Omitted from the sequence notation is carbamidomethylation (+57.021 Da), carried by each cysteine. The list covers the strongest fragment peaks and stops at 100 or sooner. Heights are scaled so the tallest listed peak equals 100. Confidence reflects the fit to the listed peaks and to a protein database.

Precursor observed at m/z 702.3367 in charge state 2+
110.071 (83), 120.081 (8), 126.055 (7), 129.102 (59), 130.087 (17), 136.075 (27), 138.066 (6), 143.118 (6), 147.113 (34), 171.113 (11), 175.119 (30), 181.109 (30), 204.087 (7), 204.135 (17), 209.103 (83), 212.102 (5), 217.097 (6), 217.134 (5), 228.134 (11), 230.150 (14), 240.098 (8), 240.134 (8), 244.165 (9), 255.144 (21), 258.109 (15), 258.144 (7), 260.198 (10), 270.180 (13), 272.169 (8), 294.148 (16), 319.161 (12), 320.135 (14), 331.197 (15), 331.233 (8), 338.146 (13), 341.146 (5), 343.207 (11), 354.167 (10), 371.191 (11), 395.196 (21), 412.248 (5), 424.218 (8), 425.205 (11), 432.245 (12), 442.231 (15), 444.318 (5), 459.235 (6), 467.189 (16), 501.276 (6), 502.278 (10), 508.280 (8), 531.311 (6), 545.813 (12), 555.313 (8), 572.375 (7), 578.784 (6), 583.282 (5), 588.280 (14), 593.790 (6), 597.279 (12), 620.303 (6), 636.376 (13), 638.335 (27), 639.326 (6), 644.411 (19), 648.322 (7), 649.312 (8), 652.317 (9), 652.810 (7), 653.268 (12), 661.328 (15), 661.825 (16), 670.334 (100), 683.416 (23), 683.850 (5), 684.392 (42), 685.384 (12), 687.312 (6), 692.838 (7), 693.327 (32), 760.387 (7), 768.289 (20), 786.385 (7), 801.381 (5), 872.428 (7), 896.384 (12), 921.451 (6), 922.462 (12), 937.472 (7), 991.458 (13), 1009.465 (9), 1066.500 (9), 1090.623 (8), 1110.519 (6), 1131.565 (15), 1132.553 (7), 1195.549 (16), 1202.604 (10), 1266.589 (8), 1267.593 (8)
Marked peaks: y1+ 147.11, y2+ 294.15, y3+ 395.20, y4+ 508.28, y5+ 636.38, y7+ 937.47, y9+ 1195.55, y10+ 1266.59, b2+ 209.10, b3+ 338.15, b4+ 467.19, b5+ 653.27, b6+ 768.29, b7+ 896.38, b8+ 1009.47, b9+ 1110.52, y1-H2O+ 129.10, y1-NH3+ 130.09, y2-CH4SO+ 230.15, y3-CH4SO+ 331.20, y5-CH4SO+ 572.38, y9-CH4SO+ 1131.57, y10-CH4SO+ 1202.60, b3-H2O+ 320.14, b8-H2O+ 991.46, a2+ 181.11, precursor-CH4SO++ 670.33, precursor-H2O++ 693.33, immonium H 110.07, y10+ 13C 1267.59
Ranked matches:
* HAEEWDKITM(+15.99)K | confident, 99%
Mods: oxidation on M10
Formula: C61H94N16O20S
Share of listed intensity explained: 49%
Organism: Mus musculus
Observed mass: 1402.659 Da
Residues whose order the peaks leave open: none

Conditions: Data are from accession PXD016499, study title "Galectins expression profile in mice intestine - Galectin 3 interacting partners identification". Biological source: Mus musculus. The sample: strain: C57BL/6; material: jejunum enterocytes. Enzyme: trypsin. Dissociation method: HCD.